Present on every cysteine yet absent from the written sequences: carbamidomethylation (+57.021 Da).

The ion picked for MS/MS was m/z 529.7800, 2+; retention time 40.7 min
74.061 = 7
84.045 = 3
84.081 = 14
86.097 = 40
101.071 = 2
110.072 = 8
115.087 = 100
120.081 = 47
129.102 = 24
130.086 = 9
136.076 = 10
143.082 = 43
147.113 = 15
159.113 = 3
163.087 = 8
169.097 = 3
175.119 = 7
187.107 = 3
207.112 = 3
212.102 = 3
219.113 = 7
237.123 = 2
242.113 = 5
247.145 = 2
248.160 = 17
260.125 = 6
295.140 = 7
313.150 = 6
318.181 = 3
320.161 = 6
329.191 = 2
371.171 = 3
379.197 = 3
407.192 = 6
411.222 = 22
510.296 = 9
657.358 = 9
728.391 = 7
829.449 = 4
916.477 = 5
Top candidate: (+43.01)-VSTAFVYTK
Match confidence: near certain, 99%
Mods: carbamylation on the N-terminus
Elemental formula: C49H75N11O15
Error: +1.0 ppm
Explained intensity: 80%
Taxon: Homo sapiens
Precursor neutral mass: 1057.545 Da
Residues whose order the peaks leave open: none
Ion assignments: {"74.061": "immonium T", "84.081": "immonium K-NH3", "115.087": "a1", "120.081": "immonium F", "129.102": "y1-H2O", "130.086": "y1-NH3", "136.076": "immonium Y", "143.082": "b1", "147.113": "y1", "212.102": "b2-H2O", "219.113": "internal AF", "242.113": "internal STA-H2O", "247.145": "internal FV", "248.160": "y2", "260.125": "internal STA", "313.150": "b3-H2O", "318.181": "internal AFV", "320.161": "internal TAF", "407.192": "internal STAF", "411.222": "y3", "510.296": "y4", "657.358": "y5", "728.391": "y6", "829.449": "y7", "916.477": "y8"}

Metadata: Sample: Homo sapiens. Sample conditions: material: lung tissue; clinical group: adjacent non-tumor lung; method: label-free LC-MS/MS, Q Exactive, basic reversed-phase fractionation; fraction: bRPLC fraction 07. Protease used: trypsin. Fragmentation type: HCD.